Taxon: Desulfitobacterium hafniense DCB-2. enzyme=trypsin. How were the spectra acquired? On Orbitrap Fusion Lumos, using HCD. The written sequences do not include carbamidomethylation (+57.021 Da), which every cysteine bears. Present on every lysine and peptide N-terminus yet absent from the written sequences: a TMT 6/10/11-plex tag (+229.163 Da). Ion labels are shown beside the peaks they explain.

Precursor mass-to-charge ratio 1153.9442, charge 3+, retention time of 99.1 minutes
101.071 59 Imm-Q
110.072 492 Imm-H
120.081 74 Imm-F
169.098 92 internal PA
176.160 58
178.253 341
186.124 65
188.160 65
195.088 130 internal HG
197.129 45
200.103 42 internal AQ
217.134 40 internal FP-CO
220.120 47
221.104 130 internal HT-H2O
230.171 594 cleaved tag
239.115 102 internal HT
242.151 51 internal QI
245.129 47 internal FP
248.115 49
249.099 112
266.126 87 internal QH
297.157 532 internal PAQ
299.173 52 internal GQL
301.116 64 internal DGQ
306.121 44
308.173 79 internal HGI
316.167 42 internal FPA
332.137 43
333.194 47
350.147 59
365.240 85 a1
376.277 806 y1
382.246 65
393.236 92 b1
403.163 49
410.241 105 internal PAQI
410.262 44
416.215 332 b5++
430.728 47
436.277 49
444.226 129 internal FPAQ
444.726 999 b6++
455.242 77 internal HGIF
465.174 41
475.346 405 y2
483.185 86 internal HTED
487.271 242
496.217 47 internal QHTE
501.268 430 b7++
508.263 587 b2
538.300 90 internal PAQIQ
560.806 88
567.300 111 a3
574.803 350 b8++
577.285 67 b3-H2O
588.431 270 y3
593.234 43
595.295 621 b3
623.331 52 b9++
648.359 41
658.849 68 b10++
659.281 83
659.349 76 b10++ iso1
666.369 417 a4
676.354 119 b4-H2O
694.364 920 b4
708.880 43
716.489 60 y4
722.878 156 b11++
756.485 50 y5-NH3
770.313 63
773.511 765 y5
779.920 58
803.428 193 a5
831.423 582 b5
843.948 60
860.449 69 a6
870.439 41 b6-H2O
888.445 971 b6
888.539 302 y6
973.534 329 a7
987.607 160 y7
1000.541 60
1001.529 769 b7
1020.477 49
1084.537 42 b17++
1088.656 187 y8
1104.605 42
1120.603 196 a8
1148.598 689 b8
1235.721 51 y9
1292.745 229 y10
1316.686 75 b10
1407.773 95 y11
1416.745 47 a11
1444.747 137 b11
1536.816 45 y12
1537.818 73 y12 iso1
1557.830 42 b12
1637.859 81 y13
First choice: YDSVHGIFPAQIQHTEDGFTVDGQLVK
Match probability: 99%
Monoisotopic mass: 3458.7876 Da | Intensity explained: 89% | Bonds covered: 25 of 26 | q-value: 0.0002 | Protein: Glyceraldehyde-3-phosphate dehydrogenase (Dhaf_2781, B8FX86) | Neutral mass: 3458.811 Da